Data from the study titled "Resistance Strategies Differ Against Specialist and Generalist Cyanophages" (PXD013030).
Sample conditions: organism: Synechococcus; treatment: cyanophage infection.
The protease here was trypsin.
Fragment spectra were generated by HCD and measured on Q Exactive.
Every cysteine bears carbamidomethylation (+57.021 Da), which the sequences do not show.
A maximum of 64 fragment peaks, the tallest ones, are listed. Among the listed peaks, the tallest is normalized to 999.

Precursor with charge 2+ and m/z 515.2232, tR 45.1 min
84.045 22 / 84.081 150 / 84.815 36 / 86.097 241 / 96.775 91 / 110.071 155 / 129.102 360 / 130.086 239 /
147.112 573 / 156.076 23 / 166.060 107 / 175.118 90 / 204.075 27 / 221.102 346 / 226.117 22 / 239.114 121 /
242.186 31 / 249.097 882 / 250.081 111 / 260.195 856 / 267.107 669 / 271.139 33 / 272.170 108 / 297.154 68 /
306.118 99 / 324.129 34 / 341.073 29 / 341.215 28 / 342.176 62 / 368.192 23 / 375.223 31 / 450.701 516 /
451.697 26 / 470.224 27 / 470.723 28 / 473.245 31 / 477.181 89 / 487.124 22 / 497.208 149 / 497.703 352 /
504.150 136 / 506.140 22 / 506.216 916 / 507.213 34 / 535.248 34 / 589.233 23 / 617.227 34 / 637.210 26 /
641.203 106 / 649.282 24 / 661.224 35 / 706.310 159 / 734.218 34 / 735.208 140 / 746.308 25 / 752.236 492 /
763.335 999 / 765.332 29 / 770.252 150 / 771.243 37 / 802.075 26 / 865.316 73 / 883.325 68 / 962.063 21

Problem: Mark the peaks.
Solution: 147.112 y1 +K | 260.195 y2 +I | 375.223 y3 +D | 535.248 y4 +C | 706.310 y6 +GN | 763.335 y7 +G | 450.701 y8++ +H | 267.107 b2 +EH | 324.129 b3 +G | 770.252 b7 | 883.325 b8 +I | 129.102 y1-H2O | 130.086 y1-NH3 | 242.186 y2-H2O | 746.308 y7-NH3 | 249.097 b2-H2O | 306.118 b3-H2O | 477.181 b5-H2O | 637.210 b6-H2O | 752.236 b7-H2O | 865.316 b8-H2O | 239.114 a2 | 506.216 parent-H2O++ | 84.045 imm. E-H2O | 84.081 imm. K-NH3 | 86.097 imm. L/I | 110.071 imm. H

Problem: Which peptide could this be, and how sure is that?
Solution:
1. EHGGNCDIK	secure

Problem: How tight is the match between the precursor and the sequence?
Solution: Calculation gives m/z 515.2245, hence an error of -2.6 ppm.

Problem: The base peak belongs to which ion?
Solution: Peak m/z 763.335 -> y7: the last 7 residues (GGNCDIK), charge 1+.

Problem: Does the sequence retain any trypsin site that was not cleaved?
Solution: Zero.